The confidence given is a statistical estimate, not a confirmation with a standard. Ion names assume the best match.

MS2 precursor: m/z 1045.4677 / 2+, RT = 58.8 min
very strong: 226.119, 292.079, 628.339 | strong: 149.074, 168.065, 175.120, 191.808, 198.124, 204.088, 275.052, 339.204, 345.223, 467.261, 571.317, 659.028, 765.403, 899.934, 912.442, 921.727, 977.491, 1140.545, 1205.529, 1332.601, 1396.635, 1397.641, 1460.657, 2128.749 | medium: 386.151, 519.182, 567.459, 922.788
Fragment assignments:
y1+ 175.120
y3+ 345.223
y5+ 571.317
y6+ 628.339
y7+ 765.403
y8+ 912.442
y11+ 1332.601
y12+ 1460.657
y15++ 899.934
b2+ 292.079
y10-CH4SO+ 1140.545
internal-PQL 339.204
internal-C[+57.0215]PQ 386.151
internal-PQLQ 467.261
Top candidate: MC[+57.0215]PQLQQYEM[+15.9949]HGPEGLR
Match probability: 99%
Modified residues: carbamidomethylation on C2 and oxidation on M10 | Chemical formula: C87H136N26O28S3 | Monoisotopic mass: 2088.9180 Da | Explained intensity: 53% | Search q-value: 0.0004 | Species: Homo sapiens | Measured neutral mass: 2088.921 Da | Order not fixed by the main ion series: M1-C2, P3-L5, Q7-E9, P13-E14, G15-L16

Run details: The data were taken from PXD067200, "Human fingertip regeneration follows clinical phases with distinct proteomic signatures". The sample material stems from Homo sapiens. Conditions of this sample: material: wound fluid; clinical group: fingertip amputation wound; treatment: silicone finger cap. The digest was prepared with trypsin. Note that the instrument was Q Exactive HF.